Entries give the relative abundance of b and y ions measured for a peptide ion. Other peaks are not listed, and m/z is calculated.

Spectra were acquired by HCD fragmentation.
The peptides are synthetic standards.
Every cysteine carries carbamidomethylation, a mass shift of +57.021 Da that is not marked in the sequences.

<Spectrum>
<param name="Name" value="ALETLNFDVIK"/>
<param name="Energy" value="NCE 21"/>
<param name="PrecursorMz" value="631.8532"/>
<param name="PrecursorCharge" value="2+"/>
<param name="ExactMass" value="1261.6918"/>
<MZ>185.128 1078.578 735.404 949.535 539.793 314.171 848.488 415.219 147.113 621.361 528.303 260.197 474.292 596.335 359.265 642.346 1003.509 1116.594 475.271 789.414 424.747 904.441</MZ>
<intensity>999 739 689 669 430 360 340 230 210 210 170 140 140 130 60 50 50 40 30 30 20 20</intensity>
<annotation>"b2" "y9" "y6" "y8" "y9^2" "b3" "y7" "b4" "y1" "y5" "b5" "y2" "y4" "y10^2" "y3" "b6" "b9" "b10" "y8^2" "b7" "y7^2" "b8"</annotation>
</Spectrum>

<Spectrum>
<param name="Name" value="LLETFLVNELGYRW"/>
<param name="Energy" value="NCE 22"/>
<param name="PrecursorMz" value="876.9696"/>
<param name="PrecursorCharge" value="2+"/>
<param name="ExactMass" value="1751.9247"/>
<MZ>937.453 581.283 1036.521 1149.605 227.175 604.334 774.925 361.198 717.418 694.367 356.218 816.487 457.266 524.262 1296.674 823.410 1397.721 763.886 1526.764 1059.572 1172.656 205.097 930.529 820.428 1229.678 648.840 1392.741 1548.842 575.306</MZ>
<intensity>999 969 729 569 559 470 470 400 400 370 360 320 310 280 250 240 240 180 160 130 120 60 60 50 40 30 30 20 10</intensity>
<annotation>"y7" "y4" "y8" "y9" "b2" "b5" "b13^2" "y2" "b6" "y5" "b3" "b7" "b4" "y3" "y10" "y6" "y11" "y12^2" "y12" "b9" "b10" "y1" "b8" "y13^2" "b11" "y10^2" "b12" "b13" "y9^2"</annotation>
</Spectrum>

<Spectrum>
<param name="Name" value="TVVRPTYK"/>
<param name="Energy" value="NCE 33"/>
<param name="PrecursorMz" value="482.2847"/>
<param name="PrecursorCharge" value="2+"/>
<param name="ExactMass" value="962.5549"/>
<MZ>456.293 654.393 147.113 310.176 817.457 508.277 411.224 277.176 201.123 327.700 553.346</MZ>
<intensity>999 849 769 490 330 250 80 50 30 20 20</intensity>
<annotation>"b4" "b6" "y1" "y2" "b7" "y4" "y3" "b5^2" "b2" "b6^2" "b5"</annotation>
</Spectrum>

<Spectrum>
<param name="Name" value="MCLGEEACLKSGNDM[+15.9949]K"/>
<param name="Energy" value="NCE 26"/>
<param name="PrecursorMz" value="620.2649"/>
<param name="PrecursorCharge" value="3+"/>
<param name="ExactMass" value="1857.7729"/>
<MZ>784.358 727.816 292.078 864.373 294.148 405.162 634.784 667.272 699.305 570.263 147.113 783.323 795.367 908.451 1068.481</MZ>
<intensity>999 799 460 370 100 80 80 80 80 40 20 20 20 20 10</intensity>
<annotation>"y14^2" "y13^2" "b2" "y15^2" "y2" "b3" "y11^2" "y6" "y12^2" "y10^2" "y1" "b14^2" "y7" "y8" "y9"</annotation>
</Spectrum>

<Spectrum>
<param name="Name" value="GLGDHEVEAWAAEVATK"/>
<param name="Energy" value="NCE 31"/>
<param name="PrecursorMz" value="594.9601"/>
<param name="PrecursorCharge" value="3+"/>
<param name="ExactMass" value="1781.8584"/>
<MZ>689.383 618.346 908.411 547.309 837.374 418.266 319.198 147.113 248.160 875.462 708.331 583.267 547.749 609.263 1094.490 171.113 438.235 946.499 345.195 454.709 480.220 806.884 419.190 863.426 228.134 309.676 343.161 618.786 1165.527 1075.542</MZ>
<intensity>999 939 729 300 260 230 220 190 180 160 150 130 110 110 90 70 70 60 40 40 40 40 30 30 20 20 20 20 20 10</intensity>
<annotation>"y7" "y6" "b9" "y5" "b8" "y4" "y3" "y1" "y2" "y8" "b7" "b11^2" "b10^2" "b6" "b10" "b2" "y8^2" "y9" "y7^2" "b9^2" "b5" "y15^2" "b8^2" "y16^2" "b3" "y6^2" "b4" "b12^2" "b11" "y10"</annotation>
</Spectrum>

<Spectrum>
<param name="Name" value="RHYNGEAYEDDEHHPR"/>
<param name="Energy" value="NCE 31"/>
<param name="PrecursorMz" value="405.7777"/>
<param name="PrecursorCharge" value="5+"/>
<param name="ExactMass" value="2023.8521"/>
<MZ>272.172 379.172 409.231 414.691 453.197 314.651 757.338 175.119 828.375 273.648 628.295 286.140 294.167 517.718 546.290 395.683 571.274 137.082 457.231 338.170 675.332 740.292 790.359 205.119 229.119 905.386</MZ>
<intensity>999 849 619 450 420 390 380 320 280 250 230 220 210 210 190 170 160 150 150 110 50 40 30 20 20 10</intensity>
<annotation>"y2" "b6^2" "y3" "b7^2" "y7^2" "b5^2" "b6" "y1" "b7" "y4^2" "b5" "b4^2" "b2" "y8^2" "y4" "y6^2" "b4" "y3^3" "b3" "y5^2" "y5" "b12^2" "y6" "y3^2" "b3^2" "y7"</annotation>
</Spectrum>

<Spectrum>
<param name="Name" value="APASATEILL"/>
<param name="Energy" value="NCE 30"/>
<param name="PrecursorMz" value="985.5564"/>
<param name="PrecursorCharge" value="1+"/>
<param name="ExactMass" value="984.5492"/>
<MZ>628.294 741.378 327.166 398.203 169.097 499.251 854.462 240.134 245.186 132.102</MZ>
<intensity>999 669 440 290 220 210 190 170 50 20</intensity>
<annotation>"b7" "b8" "b4" "b5" "b2" "b6" "b9" "b3" "y2" "y1"</annotation>
</Spectrum>

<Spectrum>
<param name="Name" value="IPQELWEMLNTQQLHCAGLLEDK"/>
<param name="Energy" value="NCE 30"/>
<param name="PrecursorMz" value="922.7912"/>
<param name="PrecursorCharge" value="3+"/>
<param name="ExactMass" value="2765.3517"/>
<MZ>468.245 1093.522 1042.499 1000.482 262.140 905.440 935.961 1214.585 870.441 504.266 147.113 391.182 745.409 813.899 1155.583 211.144 581.329 896.451 1150.064 1027.492 674.372 521.753 756.877 1278.615 1283.641 767.409 1512.748 339.203 1075.511 1254.619 1626.790 642.324 1140.576 1411.700 617.350</MZ>
<intensity>999 780 643 616 547 534 493 370 342 329 301 301 287 287 287 260 260 260 260 233 219 192 192 150 150 137 137 82 82 68 68 55 55 55 41</intensity>
<annotation>"b4" "y18^2" "y9" "y17^2" "y2" "y8" "y16^2" "y20^2" "y15^2" "y4" "y1" "y3" "y7" "y14^2" "y10" "b2" "b5" "b7" "y19^2" "b8" "y6" "y9^2" "y13^2" "y21^2" "y11" "b6" "y13" "b3" "b18^2" "b10" "y14" "y11^2" "b9" "y12" "y5"</annotation>
</Spectrum>

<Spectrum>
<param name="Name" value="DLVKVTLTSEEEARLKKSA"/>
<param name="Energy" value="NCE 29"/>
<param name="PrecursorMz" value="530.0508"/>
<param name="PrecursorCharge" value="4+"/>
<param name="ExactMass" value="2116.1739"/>
<MZ>624.333 674.857 630.362 229.118 580.817 656.398 516.296 450.240 769.482 831.457 597.339 416.558 781.923 305.182 731.399 387.253 555.350 328.187 435.768 451.775 328.703 456.282 177.087 385.245 433.277 479.284</MZ>
<intensity>999 739 400 300 260 250 220 210 160 130 120 80 80 60 60 50 50 40 30 30 20 20 10 10 10 10</intensity>
<annotation>"y11^2" "y12^2" "y17^3" "b2" "y10^2" "b6" "y9^2" "y12^3" "b7" "y15^2" "y16^3" "y11^3" "y14^2" "y3" "y13^2" "y7^2" "b5" "b3" "b8^2" "y8^2" "b6^2" "b4" "y2" "b7^2" "y4" "b9^2"</annotation>
</Spectrum>

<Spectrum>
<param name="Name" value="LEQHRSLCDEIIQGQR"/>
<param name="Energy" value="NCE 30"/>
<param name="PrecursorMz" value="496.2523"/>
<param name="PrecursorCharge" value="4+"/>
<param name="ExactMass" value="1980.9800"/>
<MZ>634.788 488.258 570.267 360.199 691.330 601.342 175.119 1268.569 512.753 243.134 301.174 303.178 864.469 1139.526</MZ>
<intensity>999 480 300 270 260 150 50 50 30 20 20 20 20 10</intensity>
<annotation>"b10^2" "y4" "b9^2" "y3" "b11^2" "y5" "y1" "b10" "b8^2" "b2" "y5^2" "y2" "b7" "b9"</annotation>
</Spectrum>

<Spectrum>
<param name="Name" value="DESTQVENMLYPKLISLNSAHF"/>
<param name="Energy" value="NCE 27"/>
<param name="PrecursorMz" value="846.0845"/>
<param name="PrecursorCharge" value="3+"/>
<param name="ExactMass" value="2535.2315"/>
<MZ>245.077 938.985 988.519 613.848 775.373 166.086 695.380 303.145 1226.689 332.109 874.464 1052.548 1103.072 817.442 660.284 461.214 561.215 1001.541 688.341</MZ>
<intensity>999 889 819 539 509 490 490 310 300 280 260 260 260 220 200 170 170 130 110</intensity>
<annotation>"b2" "y16^2" "y17^2" "y11^2" "y7" "y1" "y12^2" "y2" "y11" "b3" "y15^2" "y18^2" "y19^2" "y14^2" "b6" "y4" "b5" "y9" "y6"</annotation>
</Spectrum>